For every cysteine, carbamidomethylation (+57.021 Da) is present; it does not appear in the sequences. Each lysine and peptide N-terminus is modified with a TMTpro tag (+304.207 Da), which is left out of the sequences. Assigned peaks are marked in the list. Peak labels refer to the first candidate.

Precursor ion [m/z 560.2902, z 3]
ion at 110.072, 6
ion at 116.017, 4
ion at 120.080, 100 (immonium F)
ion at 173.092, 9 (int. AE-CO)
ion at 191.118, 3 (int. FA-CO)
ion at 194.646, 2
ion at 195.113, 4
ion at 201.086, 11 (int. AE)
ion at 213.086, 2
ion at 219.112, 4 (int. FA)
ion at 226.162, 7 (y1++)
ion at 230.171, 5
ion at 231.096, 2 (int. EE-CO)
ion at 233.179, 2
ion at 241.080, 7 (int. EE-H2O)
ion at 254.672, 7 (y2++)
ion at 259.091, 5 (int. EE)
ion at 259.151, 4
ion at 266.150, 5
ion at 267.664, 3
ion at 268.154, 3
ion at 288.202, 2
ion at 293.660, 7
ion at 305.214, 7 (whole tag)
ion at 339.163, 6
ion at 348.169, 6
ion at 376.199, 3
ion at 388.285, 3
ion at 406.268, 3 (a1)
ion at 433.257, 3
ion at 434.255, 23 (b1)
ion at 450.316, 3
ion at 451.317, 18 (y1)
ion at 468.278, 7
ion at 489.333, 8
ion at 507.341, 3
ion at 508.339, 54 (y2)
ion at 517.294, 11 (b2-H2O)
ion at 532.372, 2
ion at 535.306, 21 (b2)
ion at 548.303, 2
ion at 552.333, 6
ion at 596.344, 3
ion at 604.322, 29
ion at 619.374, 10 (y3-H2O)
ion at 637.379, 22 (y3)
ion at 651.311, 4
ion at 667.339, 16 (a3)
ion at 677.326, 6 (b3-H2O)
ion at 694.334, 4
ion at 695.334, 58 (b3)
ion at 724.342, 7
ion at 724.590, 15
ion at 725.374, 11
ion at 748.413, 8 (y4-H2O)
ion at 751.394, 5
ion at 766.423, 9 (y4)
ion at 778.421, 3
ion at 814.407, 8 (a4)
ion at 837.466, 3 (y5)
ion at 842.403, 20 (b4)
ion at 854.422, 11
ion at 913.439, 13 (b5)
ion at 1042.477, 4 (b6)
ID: ETCFAEEGK - very strong
PTMs: only the fixed ones; Formula: C60[13C]14H117N13[15N]4O24S; Calculated mass: 1677.8529 Da; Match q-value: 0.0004; Protein match: Albumin (ALB, P02768); Protein positions: 589-597; Organism: Homo sapiens; Precursor neutral mass: 1677.849 Da

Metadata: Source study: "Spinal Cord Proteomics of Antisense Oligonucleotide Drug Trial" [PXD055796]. The sample derives from Homo sapiens. The sample: run type: fraction series; material: spinal cord tissue; extract: high-pH reversed-phase peptide fraction; fraction: 62. enzyme=trypsin. Setup: Orbitrap Astral, HCD.